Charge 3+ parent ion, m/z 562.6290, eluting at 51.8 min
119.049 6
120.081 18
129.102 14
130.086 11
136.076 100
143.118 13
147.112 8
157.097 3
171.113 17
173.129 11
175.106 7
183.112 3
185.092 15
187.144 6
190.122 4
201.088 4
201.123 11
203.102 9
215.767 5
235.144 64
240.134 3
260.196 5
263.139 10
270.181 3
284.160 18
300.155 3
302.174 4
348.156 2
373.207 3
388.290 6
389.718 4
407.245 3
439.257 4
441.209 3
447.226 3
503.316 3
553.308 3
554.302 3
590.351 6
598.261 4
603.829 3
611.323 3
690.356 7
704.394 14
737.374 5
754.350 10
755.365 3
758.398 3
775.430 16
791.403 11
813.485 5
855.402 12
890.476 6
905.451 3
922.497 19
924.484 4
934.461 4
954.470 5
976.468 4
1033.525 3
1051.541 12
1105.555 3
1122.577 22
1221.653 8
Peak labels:
  147.112 y1 +K
  260.196 y2 +I
  388.290 y3 +K
  503.316 y4 +D
  590.351 y5 +S
  704.394 y6 +N
  775.430 y7 +A
  922.497 y8 +F
  1051.541 y9 +E
  1122.577 y10 +A
  1221.653 y11 +V
  611.323 y11++
  263.139 b2 +YV
  129.102 y1-H2O
  130.086 y1-NH3
  758.398 y7-NH3
  1033.525 y9-H2O
  1105.555 y10-NH3
  447.226 b4-H2O
  235.144 a2
  143.118 int(VA-CO)
  171.113 int(VA)
  173.129 int(VT-CO)
  175.106 int(TT-CO)
  183.112 int(VT-H2O)
  185.092 int(TT-H2O)
  201.088 int(AE)
  201.123 int(VT)
  203.102 int(TT)
  300.155 int(VAE)
  348.156 int(AEF)
  373.207 int(TTVA)
  120.081 immonium F
  136.076 immonium Y
Proposed peptides: {"YVTTVAEFANSDKIK": 0.99}
Mods: none | Share of listed intensity explained: 74% | Bond coverage: 12 of 14 | From protein: Trypsin-like peptidase domain-containing protein (IGS65_007600, A0AAX1K1I7) | Residues: 167-181

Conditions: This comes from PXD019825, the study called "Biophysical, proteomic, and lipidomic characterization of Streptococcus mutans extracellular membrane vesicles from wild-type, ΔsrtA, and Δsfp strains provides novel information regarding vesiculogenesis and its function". Species: Streptococcus mutans serotype C. Sample details: material: cytoplasmic membrane; medium: Terleckyj defined medium; genotype: srtA deletion. The protease here was trypsin. These spectra were measured on Q Exactive HF.